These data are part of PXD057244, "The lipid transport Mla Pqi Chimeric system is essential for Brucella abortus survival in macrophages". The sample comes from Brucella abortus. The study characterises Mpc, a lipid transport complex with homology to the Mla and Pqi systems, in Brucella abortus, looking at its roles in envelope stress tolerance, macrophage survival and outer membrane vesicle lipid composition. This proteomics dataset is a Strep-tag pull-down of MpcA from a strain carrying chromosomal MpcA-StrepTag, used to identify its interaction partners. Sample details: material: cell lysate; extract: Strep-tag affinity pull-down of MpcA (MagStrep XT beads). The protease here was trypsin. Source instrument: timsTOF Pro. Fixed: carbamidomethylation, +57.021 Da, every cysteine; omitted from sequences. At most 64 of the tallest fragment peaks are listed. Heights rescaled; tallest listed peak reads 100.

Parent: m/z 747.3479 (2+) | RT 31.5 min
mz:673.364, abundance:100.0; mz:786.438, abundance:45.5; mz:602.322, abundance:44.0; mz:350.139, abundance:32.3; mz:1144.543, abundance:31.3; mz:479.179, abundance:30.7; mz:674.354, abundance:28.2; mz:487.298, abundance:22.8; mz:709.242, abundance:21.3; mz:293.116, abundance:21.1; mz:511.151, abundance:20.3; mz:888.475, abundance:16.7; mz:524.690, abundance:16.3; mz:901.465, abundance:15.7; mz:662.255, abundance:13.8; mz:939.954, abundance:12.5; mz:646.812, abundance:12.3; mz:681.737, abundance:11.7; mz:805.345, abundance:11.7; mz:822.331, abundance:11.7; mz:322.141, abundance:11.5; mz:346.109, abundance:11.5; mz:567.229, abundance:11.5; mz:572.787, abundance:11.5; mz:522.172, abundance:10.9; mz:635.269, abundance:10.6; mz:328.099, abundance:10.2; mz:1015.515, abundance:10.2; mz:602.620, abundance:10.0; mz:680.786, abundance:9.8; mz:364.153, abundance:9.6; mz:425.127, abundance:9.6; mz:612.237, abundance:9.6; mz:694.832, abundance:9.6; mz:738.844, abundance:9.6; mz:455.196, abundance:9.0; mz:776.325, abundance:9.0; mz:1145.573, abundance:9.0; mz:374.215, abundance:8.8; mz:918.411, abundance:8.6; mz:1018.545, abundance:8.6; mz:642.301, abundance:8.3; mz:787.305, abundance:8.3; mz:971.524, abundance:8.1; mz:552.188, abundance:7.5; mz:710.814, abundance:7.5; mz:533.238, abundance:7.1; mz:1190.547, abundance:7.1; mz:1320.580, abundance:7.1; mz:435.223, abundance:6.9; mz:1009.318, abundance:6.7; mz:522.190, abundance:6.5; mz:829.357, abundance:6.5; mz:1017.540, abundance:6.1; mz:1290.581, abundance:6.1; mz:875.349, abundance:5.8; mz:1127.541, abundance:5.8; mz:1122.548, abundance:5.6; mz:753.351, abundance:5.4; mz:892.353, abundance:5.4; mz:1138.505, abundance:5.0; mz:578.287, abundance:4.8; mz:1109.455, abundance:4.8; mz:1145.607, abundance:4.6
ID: DAYENDIADLQAR
Confidence: near certain, 99%
Mods: none | Formula: C62H96N18O25 | Calculated mass: 1492.6794 Da | Backbone bonds with an ion: 8 of 12 | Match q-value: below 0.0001 | Neutral mass: 1492.681 Da | Residues whose order the peaks leave open: D1-Y3, Q11-R13
Ions assigned:
mz:673.364, abundance:100.0, label:y6; mz:786.438, abundance:45.5, label:y7; mz:602.322, abundance:44.0, label:y5; mz:350.139, abundance:32.3, label:b3; mz:1144.543, abundance:31.3, label:y10; mz:479.179, abundance:30.7, label:b4; mz:674.354, abundance:28.2, label:none; mz:487.298, abundance:22.8, label:y4; mz:709.242, abundance:21.3, label:none; mz:293.116, abundance:21.1, label:none; mz:511.151, abundance:20.3, label:none; mz:888.475, abundance:16.7, label:none; mz:524.690, abundance:16.3, label:none; mz:901.465, abundance:15.7, label:y8; mz:662.255, abundance:13.8, label:none; mz:939.954, abundance:12.5, label:none; mz:646.812, abundance:12.3, label:none; mz:681.737, abundance:11.7, label:none; mz:805.345, abundance:11.7, label:none; mz:822.331, abundance:11.7, label:none; mz:322.141, abundance:11.5, label:a3; mz:346.109, abundance:11.5, label:none; mz:567.229, abundance:11.5, label:none; mz:572.787, abundance:11.5, label:y10^2; mz:522.172, abundance:10.9, label:none; mz:635.269, abundance:10.6, label:none; mz:328.099, abundance:10.2, label:none; mz:1015.515, abundance:10.2, label:y9; mz:602.620, abundance:10.0, label:none; mz:680.786, abundance:9.8, label:none; mz:364.153, abundance:9.6, label:none; mz:425.127, abundance:9.6, label:none; mz:612.237, abundance:9.6, label:none; mz:694.832, abundance:9.6, label:none; mz:738.844, abundance:9.6, label:parent-NH3^2; mz:455.196, abundance:9.0, label:none; mz:776.325, abundance:9.0, label:none; mz:1145.573, abundance:9.0, label:none; mz:374.215, abundance:8.8, label:y3; mz:918.411, abundance:8.6, label:none; mz:1018.545, abundance:8.6, label:none; mz:642.301, abundance:8.3, label:none; mz:787.305, abundance:8.3, label:none; mz:971.524, abundance:8.1, label:none; mz:552.188, abundance:7.5, label:none; mz:710.814, abundance:7.5, label:none; mz:533.238, abundance:7.1, label:none; mz:1190.547, abundance:7.1, label:none; mz:1320.580, abundance:7.1, label:none; mz:435.223, abundance:6.9, label:none; mz:1009.318, abundance:6.7, label:none; mz:522.190, abundance:6.5, label:none; mz:829.357, abundance:6.5, label:none; mz:1017.540, abundance:6.1, label:none; mz:1290.581, abundance:6.1, label:y11-NH3; mz:875.349, abundance:5.8, label:b8-NH3; mz:1127.541, abundance:5.8, label:y10-NH3; mz:1122.548, abundance:5.6, label:none; mz:753.351, abundance:5.4, label:none; mz:892.353, abundance:5.4, label:b8; mz:1138.505, abundance:5.0, label:none; mz:578.287, abundance:4.8, label:none; mz:1109.455, abundance:4.8, label:none; mz:1145.607, abundance:4.6, label:none